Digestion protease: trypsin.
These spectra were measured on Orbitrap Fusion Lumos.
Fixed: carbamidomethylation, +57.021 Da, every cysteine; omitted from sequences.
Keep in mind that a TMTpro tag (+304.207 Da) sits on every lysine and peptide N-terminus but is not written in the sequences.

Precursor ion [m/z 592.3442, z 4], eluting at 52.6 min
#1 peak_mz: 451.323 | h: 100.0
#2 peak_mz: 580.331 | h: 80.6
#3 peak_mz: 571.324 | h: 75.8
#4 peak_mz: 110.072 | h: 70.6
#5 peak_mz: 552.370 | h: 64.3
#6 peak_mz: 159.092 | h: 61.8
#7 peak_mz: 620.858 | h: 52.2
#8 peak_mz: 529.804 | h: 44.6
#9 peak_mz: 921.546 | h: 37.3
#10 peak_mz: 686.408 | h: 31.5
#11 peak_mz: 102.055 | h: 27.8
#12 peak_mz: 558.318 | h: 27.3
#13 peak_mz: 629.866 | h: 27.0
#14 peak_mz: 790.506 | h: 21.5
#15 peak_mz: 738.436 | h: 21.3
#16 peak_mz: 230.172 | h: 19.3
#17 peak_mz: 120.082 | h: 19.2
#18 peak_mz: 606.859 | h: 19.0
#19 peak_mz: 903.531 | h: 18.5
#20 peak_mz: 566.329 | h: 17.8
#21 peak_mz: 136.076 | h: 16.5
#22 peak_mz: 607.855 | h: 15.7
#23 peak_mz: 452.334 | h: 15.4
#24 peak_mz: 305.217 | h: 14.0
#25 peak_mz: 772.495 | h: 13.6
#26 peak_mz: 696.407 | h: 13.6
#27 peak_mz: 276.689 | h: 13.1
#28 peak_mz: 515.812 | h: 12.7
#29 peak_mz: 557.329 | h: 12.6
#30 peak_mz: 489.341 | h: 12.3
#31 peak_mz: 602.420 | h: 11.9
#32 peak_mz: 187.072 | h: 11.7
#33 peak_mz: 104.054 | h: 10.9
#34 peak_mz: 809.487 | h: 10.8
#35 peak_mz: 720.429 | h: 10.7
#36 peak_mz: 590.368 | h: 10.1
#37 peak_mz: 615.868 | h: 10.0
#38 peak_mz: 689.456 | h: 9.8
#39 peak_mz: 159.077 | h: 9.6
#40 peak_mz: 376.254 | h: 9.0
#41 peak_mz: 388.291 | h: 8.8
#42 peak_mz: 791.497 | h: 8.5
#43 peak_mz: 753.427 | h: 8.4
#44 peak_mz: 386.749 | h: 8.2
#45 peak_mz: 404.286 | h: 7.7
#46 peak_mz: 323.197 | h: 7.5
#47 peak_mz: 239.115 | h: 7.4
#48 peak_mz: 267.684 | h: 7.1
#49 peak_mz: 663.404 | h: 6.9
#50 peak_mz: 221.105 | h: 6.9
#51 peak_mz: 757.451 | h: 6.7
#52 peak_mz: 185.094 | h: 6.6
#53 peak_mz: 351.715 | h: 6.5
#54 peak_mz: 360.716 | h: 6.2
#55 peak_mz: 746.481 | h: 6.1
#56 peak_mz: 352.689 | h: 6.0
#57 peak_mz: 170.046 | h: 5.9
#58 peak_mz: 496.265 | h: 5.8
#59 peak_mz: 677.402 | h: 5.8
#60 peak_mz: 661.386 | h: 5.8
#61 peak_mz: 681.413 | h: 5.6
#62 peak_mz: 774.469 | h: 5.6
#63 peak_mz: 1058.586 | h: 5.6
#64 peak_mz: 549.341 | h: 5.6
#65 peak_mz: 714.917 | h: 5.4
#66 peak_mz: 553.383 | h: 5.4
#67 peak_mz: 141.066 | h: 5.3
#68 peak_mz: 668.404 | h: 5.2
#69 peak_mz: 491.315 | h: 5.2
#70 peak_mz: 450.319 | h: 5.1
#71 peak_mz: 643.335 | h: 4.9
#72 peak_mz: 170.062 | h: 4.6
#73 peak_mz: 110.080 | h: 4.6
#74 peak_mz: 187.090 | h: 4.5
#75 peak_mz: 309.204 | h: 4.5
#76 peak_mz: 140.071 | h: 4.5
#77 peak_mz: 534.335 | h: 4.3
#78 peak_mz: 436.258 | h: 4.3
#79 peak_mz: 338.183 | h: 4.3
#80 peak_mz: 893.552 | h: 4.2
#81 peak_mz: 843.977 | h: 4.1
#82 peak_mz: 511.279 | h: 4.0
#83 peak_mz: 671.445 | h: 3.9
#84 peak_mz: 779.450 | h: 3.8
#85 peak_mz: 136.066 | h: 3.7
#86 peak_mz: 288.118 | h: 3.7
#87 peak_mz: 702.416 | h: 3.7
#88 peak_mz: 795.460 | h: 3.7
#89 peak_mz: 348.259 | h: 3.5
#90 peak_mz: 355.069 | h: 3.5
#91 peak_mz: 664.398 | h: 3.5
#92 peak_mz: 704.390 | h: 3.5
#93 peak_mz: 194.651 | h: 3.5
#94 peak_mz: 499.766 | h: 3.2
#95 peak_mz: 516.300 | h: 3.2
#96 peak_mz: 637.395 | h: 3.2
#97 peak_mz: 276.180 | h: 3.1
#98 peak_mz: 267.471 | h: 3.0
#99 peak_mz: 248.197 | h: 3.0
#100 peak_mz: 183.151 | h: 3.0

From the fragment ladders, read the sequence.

The precursor ion (m/z 592.3442, charge 4+) has a neutral mass of 2365.348 Da.

The y series goes from the C-terminus, and its starting value is water plus a proton (19.018):
y1 451.323: +432.305 = K(+304.21)
y2 552.370: +101.047 = T
y3 681.413: +129.043 = E
y4 738.436: +57.023 = G
Beyond the last y ion, up to the whole peptide (MH+): 1627.92 = a gap (residues unknown)

b fragments, read from the N-terminus, starting with one proton (1.007):
b1 376.254: +375.247 = A with the terminal +304.21
b2 489.341: +113.087 = L/I
b3 602.420: +113.079 = L/I
b4 689.456: +87.036 = S
b5 790.506: +101.050 = T
b6 921.546: +131.040 = M

Joining the ladders at b 921.546 and y 738.436: 707.38 = a gap (residues unknown)

These steps get as far as ALLSTM[707.38 Da]GETK, leaving the gaps open. Read L as L or I.

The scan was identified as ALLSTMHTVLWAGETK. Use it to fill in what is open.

- HTVLWA: calculated 707.375, observed 707.38
Whole peptide: calculated 2365.332 Da, measured 2365.348.

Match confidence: firm
Ions assigned: y1 451.323, y2 552.370, y2^2 276.689, y3 681.413, y4 738.436, b1 376.254, b2 489.341, b3 602.420, b4 689.456, b5 790.506, b6 921.546, b7^2 529.804, b8^2 580.331, b9^2 629.866, b10^2 686.408, b11^2 779.450, y2-18^2 267.684, y3-18 663.404, y4-18 720.429, y4-18^2 360.716, b4-18 671.445, b5-18 772.495, b6-18 903.531, b8-18^2 571.324, b9-18^2 620.858, b10-18^2 677.402, a1 348.259, a6 893.552, internal GE-28 159.077, internal GE 187.072, internal HT-18 221.105, internal HT 239.115, internal HTV 338.183, immonium E 102.055, immonium M 104.054, immonium H 110.072, immonium W 159.092, whole tag 305.217